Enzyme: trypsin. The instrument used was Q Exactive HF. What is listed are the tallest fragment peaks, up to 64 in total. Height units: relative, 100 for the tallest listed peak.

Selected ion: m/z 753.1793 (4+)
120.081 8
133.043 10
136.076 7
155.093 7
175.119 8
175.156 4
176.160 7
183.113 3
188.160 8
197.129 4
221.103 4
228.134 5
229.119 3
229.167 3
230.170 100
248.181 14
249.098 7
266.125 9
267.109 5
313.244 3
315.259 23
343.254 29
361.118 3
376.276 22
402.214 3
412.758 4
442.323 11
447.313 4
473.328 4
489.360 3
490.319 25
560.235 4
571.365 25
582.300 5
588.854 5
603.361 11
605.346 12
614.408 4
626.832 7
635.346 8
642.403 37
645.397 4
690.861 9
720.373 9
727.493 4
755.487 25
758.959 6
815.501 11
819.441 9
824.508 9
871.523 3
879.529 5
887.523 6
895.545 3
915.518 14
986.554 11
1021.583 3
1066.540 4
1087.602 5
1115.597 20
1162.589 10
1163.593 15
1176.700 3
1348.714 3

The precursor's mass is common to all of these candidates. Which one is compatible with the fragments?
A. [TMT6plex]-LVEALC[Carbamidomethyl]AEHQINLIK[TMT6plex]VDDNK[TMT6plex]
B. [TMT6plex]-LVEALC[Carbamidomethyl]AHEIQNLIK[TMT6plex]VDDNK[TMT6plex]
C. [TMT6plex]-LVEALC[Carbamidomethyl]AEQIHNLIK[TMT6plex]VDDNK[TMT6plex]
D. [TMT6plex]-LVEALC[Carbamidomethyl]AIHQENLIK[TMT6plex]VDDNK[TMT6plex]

A, namely [TMT6plex]-LVEALC[Carbamidomethyl]AEHQINLIK[TMT6plex]VDDNK[TMT6plex]. The counts of b and y ions that match are 21 for A, 18 for B, 17 for C and 17 for D.

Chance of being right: 99%
Peak identities: 133.043 [immonium C(cam)], 228.134 [IN internal], 229.119 [VE internal], 230.170 [intact tag], 249.098 [EH-H2O internal], 266.125 [HQ internal], 267.109 [EH internal], 315.259 [a(1)+], 343.254 [b(1)+], 361.118 [C[Carbamidomethyl]AE internal], 376.276 [y(1)+], 442.323 [b(2)+], 490.319 [y(2)+], 571.365 [b(3)+], 588.854 [y(6)++], 605.346 [y(3)+], 614.408 [a(4)+], 626.832 [b(9)++], 642.403 [b(4)+], 645.397 [y(7)++], 690.861 [b(10)++], 720.373 [y(4)+], 727.493 [a(5)+], 755.487 [b(5)+], 758.959 [y(9)++], 815.501 [y(10)++], 819.441 [y(5)+], 879.529 [y(11)++], 887.523 [a(6)+], 915.518 [b(6)+], 986.554 [b(7)+], 1087.602 [a(8)+], 1115.597 [b(8)+], 1176.700 [y(6)+]